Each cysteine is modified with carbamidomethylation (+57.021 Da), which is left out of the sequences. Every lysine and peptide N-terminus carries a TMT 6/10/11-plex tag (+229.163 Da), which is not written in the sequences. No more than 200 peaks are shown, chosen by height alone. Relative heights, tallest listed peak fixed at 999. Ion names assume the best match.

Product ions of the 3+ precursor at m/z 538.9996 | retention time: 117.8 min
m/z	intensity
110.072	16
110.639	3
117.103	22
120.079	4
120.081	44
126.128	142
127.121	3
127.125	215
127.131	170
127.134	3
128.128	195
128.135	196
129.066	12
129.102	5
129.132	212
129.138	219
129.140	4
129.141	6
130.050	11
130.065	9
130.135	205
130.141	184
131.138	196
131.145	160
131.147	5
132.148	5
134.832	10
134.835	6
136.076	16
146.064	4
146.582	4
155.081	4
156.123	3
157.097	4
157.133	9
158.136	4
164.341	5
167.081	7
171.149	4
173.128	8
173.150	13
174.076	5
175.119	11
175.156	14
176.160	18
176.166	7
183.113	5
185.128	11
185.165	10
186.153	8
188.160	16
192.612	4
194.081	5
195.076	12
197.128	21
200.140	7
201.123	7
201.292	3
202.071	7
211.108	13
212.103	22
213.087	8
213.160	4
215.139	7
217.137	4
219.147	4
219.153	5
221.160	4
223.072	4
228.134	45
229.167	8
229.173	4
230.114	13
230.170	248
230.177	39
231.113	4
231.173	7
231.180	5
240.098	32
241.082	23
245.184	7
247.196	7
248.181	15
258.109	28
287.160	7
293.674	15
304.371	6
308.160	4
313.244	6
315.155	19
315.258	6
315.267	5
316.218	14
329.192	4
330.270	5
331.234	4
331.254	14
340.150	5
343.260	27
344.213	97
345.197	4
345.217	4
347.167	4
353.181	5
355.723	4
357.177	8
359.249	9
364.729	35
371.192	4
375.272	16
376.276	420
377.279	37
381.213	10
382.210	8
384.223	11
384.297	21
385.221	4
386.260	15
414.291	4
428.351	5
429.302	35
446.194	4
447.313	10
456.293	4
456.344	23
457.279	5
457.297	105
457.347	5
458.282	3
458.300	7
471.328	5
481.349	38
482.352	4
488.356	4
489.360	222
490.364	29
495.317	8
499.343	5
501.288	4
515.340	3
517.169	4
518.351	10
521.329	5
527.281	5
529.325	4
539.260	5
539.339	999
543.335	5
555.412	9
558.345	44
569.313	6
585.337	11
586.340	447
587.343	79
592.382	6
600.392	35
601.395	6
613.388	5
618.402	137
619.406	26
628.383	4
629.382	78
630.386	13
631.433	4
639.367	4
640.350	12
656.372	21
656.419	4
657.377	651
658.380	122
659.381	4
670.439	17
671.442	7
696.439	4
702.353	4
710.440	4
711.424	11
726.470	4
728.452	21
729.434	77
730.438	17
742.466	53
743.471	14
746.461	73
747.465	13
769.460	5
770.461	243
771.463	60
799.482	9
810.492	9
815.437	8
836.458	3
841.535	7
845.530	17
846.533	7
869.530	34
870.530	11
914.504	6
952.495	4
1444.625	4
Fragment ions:
376.276 y1
489.360 y2
245.184 y2^2
618.402 y3
746.461 y4
845.530 y5
344.213 b1
457.297 b2
586.340 b3
657.377 b4
770.461 b5
869.530 b6
359.249 y1-NH3
600.392 y3-H2O
728.452 y4-H2O
729.434 y4-NH3
364.729 y4-H2O^2
569.313 b3-NH3
639.367 b4-H2O
640.350 b4-NH3
316.218 a1
429.302 a2
558.345 a3
629.382 a4
742.466 a5
841.535 a6
157.133 AI-CO internal
185.128 AI internal
185.165 IV-CO internal
200.140 VQ-CO internal
213.160 IV internal
228.134 VQ internal
230.114 QE-CO internal
240.098 QE-H2O internal
258.109 QE internal
353.181 QEI-H2O internal
357.177 VQE internal
371.192 QEI internal
230.170 whole tag
126.128 reporter
127.121 reporter
127.125 reporter
127.131 reporter
127.134 reporter
128.128 reporter
128.135 reporter
129.132 reporter
129.138 reporter
129.140 reporter
129.141 reporter
130.135 reporter
130.141 reporter
131.138 reporter
131.145 reporter
131.147 reporter
132.148 reporter 13C
231.173 whole tag 13C
345.217 b1 13C
377.279 y1 13C
458.300 b2 13C
490.364 y2 13C
587.343 b3 13C
601.395 y3-H2O 13C
619.406 y3 13C
630.386 a4 13C
658.380 b4 13C
659.381 b4 13C2
730.438 y4-NH3 13C
743.471 a5 13C
747.465 y4 13C
771.463 b5 13C
846.533 y5 13C
870.530 b6 13C
Leading candidate: NLEAIVQEIK
ID confidence: secure, 99%
Alternatives: none in contention
Molecular formula: C67[13C]8H129N15[15N]2O21 | Monoisotopic mass: 1613.9758 Da | Precursor error: +0.7 ppm | Cleavages seen: 9 of 9 | Protein match: NADP-dependent malic enzyme (ME1, P48163) | Location: 363-372 | Order not fixed by the main ion series: none

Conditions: Species: Homo sapiens. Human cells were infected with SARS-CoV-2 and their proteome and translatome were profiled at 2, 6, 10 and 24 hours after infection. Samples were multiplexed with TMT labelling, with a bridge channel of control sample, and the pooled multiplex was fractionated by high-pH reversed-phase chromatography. Sample conditions: run type: fraction series; material: cells; fraction: 4. Peptides were produced with trypsin as the protease. Acquisition details: instrument Q Exactive HF, fragmentation HCD.